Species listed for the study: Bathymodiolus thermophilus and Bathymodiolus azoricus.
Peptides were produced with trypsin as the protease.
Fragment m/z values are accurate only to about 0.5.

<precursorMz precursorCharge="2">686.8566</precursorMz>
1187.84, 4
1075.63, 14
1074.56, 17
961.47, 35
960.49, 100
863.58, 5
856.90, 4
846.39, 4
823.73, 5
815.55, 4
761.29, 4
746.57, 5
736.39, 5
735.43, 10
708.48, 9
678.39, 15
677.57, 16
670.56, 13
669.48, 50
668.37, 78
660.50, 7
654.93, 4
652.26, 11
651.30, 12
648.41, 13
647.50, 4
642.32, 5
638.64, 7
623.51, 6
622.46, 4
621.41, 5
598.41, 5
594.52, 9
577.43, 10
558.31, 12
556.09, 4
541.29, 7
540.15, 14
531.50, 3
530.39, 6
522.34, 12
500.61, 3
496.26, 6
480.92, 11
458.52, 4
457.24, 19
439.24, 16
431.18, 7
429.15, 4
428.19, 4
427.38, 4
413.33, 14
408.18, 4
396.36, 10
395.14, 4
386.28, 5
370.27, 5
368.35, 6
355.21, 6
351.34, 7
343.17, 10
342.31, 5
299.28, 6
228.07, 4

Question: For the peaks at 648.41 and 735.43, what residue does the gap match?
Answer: Observed 87.02, residue mass 87.03, matched to serine (S).

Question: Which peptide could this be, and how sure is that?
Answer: ANLNPQSASTEIK, probability 0.99

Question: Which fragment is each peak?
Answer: y9 960.49 | y9 isotope 961.47 | y10 1074.56 | b4 413.33 | y10 isotope 1075.63 | y6 648.41 | y12²⁺ 651.30 | y9²⁺ 480.92 | y5 577.43 | b4-NH3 396.36 | y7 735.43 | y11²⁺ 594.52 | b3 299.28 | y7²⁺ 368.35 | y7 isotope 736.39 | y8 863.58 | b6-NH3 621.41 | y8-NH3 846.39

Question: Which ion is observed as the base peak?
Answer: m/z 960.49 is due to y9, that is, the last 9 residues (PQSASTEIK), charge 1+.

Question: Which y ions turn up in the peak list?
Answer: y5, y6, y7, y8, y9, y10, y11 and y12.

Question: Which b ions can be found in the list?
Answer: b3 and b4.

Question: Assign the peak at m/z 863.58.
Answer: m/z 863.58 is assigned as y8, that is, the last 8 residues (QSASTEIK), charge 1+.